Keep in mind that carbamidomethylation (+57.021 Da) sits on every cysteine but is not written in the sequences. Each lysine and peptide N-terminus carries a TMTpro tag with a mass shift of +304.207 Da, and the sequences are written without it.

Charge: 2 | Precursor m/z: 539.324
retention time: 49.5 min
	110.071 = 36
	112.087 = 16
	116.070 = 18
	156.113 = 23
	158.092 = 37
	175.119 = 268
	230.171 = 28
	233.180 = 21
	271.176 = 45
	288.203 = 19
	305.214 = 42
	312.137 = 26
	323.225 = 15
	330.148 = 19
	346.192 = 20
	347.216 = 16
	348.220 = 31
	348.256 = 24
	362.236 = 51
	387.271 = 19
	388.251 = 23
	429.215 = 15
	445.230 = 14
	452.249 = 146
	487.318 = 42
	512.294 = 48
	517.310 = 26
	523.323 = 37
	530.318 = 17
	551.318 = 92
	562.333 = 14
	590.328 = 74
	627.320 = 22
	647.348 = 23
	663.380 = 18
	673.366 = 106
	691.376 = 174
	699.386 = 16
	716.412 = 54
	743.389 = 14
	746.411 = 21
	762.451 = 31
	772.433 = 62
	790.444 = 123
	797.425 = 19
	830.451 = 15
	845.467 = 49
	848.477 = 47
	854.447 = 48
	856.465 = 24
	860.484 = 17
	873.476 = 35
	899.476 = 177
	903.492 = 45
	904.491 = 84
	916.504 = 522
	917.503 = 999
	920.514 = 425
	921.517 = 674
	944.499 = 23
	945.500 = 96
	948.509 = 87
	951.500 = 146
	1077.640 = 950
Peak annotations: 175.119 (y1), 288.203 (y2), 387.271 (y3), 716.412 (y6), 362.236 (b1), 590.328 (b3), 691.376 (b4), 790.444 (b5), 158.092 (y1-17), 271.176 (y2-17), 699.386 (y6-17), 673.366 (b4-18), 772.433 (b5-18), 562.333 (a3), 663.380 (a4), 762.451 (a5), 530.318 (precursor-18^2), 1077.640 (precursor), 112.087 (imm. R-17), 305.214 (cleaved tag)
Possible identities:
* GPMTVLR | firm, 98%
Mods: only the fixed ones | Molecular formula: C41[13C]7H85N11[15N]2O12S | Monoisotopic mass: 1076.6337 Da | Explained intensity: 33% | Bond coverage: 5 of 6 | Source protein: Gamma-aminobutyric acid receptor subunit alpha-1 (Gabra1, P62813) | Location: 105-111 | Taxon: Rattus norvegicus

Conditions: The sample material stems from Rattus norvegicus. The sample: material: hippocampus; time: aged (70 weeks old at start); tmt mix: ethanol gavage and water gavage rats; fraction: 10. Protease: trypsin. Mass spectrometer: Q Exactive HF.